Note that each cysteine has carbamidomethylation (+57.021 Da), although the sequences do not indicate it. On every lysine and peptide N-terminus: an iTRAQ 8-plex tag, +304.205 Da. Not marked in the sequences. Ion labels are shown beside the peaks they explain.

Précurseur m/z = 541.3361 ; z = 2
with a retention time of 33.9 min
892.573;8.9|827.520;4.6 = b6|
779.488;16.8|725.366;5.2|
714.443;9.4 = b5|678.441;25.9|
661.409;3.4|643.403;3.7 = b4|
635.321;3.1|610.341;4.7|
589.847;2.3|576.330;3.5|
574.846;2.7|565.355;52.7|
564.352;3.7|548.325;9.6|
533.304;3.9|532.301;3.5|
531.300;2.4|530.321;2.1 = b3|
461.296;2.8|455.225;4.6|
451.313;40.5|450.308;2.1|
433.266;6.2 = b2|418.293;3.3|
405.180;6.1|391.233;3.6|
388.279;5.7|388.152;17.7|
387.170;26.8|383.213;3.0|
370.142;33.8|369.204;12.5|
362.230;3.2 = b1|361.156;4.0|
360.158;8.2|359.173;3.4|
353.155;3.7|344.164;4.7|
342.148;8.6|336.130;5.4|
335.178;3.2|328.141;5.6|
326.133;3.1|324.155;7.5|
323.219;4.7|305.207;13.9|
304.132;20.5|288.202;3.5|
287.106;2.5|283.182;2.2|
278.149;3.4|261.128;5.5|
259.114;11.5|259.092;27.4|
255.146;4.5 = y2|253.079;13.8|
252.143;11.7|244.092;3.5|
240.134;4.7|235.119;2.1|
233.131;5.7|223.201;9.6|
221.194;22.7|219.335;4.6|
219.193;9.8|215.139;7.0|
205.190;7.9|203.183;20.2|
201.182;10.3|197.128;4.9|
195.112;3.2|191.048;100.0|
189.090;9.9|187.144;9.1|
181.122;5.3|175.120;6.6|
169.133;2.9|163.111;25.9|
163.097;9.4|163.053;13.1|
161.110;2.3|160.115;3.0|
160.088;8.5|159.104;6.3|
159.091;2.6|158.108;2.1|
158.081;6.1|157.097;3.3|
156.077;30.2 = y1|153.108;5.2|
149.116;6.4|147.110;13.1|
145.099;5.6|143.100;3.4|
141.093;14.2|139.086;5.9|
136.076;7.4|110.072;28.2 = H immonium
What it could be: {"GAPLAIVH": "75%", "none of these": "25%"}
Neutral mass: 1080.658 Da

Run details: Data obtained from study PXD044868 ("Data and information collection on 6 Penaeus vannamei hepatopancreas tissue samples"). This sample is of Penaeus vannamei origin. Experimental condition: material: hepatopancreas; treatment: white spot syndrome virus infection; time: 12 h post infection. The digest was prepared with trypsin. Data acquired on Q Exactive HF.